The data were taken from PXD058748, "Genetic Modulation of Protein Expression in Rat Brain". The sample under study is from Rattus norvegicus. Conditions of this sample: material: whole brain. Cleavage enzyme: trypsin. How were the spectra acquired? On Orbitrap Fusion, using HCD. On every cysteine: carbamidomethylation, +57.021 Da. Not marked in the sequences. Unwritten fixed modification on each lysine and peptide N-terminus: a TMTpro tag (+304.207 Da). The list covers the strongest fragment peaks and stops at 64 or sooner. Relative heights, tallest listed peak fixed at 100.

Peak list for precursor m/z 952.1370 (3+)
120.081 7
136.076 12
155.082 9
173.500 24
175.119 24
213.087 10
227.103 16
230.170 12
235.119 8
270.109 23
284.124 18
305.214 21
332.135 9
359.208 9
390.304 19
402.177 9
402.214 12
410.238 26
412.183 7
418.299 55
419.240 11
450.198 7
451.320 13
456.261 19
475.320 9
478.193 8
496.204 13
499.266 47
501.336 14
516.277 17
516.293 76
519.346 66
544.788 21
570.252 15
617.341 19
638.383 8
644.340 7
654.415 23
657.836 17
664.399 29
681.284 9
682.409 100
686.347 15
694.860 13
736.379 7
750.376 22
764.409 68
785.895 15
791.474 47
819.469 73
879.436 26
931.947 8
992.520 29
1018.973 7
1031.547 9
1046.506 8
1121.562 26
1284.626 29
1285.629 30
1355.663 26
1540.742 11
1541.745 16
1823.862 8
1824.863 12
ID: ITYHPDGPEGQAYEIDFTPPFR
Assignment confidence: 0.99
Runners-up: n/a
Molecular formula: C126[13C]7H189N29[15N]2O39 | Matched intensity: 87% | Bond coverage: 18 of 21 | Measured neutral mass: 2853.389 Da
Peak labels:
120.081 7 F immonium
136.076 12 Y immonium
155.082 9 internal-GP
173.500 24 unassigned
175.119 24 y1
213.087 10 internal-PD
227.103 16 internal-PE
230.170 12 unassigned
235.119 8 internal-HP
270.109 23 internal-PDG
284.124 18 internal-GPE
305.214 21 whole tag
332.135 9 unassigned
359.208 9 unassigned
390.304 19 a1
402.177 9 internal-TYH
402.214 12 y3-NH3
410.238 26 b4++
412.183 7 internal-PEGQ
418.299 55 b1
419.240 11 y3
450.198 7 unassigned
451.320 13 unassigned
456.261 19 unassigned
475.320 9 unassigned
478.193 8 unassigned
496.204 13 internal-PDGPE
499.266 47 y4-NH3
501.336 14 b2-H2O
516.277 17 b6++
516.293 76 y4
519.346 66 b2
544.788 21 b7++
570.252 15 unassigned
617.341 19 y5
638.383 8 unassigned
644.340 7 unassigned
654.415 23 a3
657.836 17 b9++
664.399 29 b3-H2O
681.284 9 unassigned
682.409 100 b3
686.347 15 b10++
694.860 13 unassigned
736.379 7 unassigned
750.376 22 b11++
764.409 68 y6
785.895 15 b12++
791.474 47 a4
819.469 73 b4
879.436 26 y7
931.947 8 b14++
992.520 29 y8
1018.973 7 unassigned
1031.547 9 b6
1046.506 8 unassigned
1121.562 26 y9
1284.626 29 y10
1285.629 30 y10 iso1
1355.663 26 y11
1540.742 11 y13
1541.745 16 y13 iso1
1823.862 8 y16
1824.863 12 y16 iso1